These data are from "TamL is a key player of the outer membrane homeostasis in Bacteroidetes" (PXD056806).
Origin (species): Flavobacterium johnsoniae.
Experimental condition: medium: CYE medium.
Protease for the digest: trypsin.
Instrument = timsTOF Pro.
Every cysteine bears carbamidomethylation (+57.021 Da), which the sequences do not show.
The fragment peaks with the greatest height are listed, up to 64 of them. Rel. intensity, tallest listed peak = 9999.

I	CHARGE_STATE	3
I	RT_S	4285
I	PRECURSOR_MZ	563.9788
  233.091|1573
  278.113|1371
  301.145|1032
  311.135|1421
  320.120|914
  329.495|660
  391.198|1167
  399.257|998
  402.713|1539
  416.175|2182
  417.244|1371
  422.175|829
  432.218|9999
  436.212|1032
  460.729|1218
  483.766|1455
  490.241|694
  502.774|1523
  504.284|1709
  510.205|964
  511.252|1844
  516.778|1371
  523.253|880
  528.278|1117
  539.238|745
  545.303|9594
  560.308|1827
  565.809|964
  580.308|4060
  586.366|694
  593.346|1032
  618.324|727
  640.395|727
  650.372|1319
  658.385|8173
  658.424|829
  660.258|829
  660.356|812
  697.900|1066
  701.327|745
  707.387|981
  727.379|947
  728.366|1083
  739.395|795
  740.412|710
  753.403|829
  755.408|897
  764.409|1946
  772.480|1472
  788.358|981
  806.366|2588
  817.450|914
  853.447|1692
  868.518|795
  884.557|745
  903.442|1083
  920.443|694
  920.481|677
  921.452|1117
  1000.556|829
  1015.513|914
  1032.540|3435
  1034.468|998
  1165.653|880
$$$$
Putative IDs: {"YNIN(deam)GKDIIILAEGR": 0.35}
Neutral mass: 1688.915 Da
Fragment ions:
278.113,b(2)
391.198,b(3)
416.175,internal N(deam)GKD
432.218,y(4)
516.778,b(9)++
528.278,y(5)-NH3
545.303,y(5)
650.372,y(12)++
658.385,y(6)
697.900,y(13)-H2O++
755.408,y(14)-NH3++
788.358,b(7)-H2O
806.366,b(7)
884.557,y(8)
1015.513,b(9)-NH3
1032.540,b(9)